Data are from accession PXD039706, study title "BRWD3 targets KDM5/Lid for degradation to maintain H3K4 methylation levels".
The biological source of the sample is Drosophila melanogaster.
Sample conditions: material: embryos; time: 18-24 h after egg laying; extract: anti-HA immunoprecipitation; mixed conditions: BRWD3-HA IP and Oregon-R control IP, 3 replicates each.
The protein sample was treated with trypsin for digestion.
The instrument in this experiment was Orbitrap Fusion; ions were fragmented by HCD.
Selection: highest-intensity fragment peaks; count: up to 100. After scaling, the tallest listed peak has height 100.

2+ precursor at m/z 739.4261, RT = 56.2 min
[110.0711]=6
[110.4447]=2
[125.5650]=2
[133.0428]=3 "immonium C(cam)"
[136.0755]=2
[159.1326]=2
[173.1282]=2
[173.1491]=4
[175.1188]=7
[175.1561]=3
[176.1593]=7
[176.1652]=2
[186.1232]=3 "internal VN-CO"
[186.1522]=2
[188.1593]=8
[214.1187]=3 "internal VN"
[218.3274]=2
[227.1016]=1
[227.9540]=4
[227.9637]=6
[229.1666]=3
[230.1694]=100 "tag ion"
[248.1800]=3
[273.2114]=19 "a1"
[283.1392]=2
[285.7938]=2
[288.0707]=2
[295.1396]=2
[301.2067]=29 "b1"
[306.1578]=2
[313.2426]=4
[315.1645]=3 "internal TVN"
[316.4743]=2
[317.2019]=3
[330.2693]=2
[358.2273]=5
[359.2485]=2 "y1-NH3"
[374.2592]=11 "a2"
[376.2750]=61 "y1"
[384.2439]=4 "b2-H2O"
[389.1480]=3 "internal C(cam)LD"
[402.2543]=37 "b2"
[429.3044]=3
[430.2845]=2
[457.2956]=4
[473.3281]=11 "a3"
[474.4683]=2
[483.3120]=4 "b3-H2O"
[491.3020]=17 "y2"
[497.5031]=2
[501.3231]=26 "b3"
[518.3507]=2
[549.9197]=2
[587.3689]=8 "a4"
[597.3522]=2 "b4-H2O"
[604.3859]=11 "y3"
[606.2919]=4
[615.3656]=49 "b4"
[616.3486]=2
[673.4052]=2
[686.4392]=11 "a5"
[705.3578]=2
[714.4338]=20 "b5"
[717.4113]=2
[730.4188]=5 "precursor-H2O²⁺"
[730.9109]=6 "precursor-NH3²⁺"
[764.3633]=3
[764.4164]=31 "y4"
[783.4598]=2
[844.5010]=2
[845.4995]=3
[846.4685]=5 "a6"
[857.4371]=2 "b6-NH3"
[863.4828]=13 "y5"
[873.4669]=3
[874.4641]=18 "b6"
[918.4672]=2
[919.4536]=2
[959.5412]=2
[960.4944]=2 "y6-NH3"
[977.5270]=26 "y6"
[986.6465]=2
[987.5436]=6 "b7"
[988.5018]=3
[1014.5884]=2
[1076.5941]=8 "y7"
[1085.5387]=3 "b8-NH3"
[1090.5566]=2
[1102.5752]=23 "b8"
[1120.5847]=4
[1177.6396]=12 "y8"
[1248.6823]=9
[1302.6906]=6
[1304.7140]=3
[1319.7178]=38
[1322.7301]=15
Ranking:
  (tmt)-ATVNVC(cam)LDK(tmt) (very strong)
Modifications: a TMT 6/10/11-plex tag on the N-terminus, carbamidomethylation on C6 and a TMT 6/10/11-plex tag on K9 | Chemical formula: C58[13C]8H114N14[15N]2O19S | Calculated mass: 1476.8376 Da | Error: +0.0 ppm | Bond coverage: 8 of 8 | Protein match: GH08941p (qsm, Q7K3W4) | Position in protein: 283-291 | Species: Drosophila melanogaster | Stretches of unproven order: none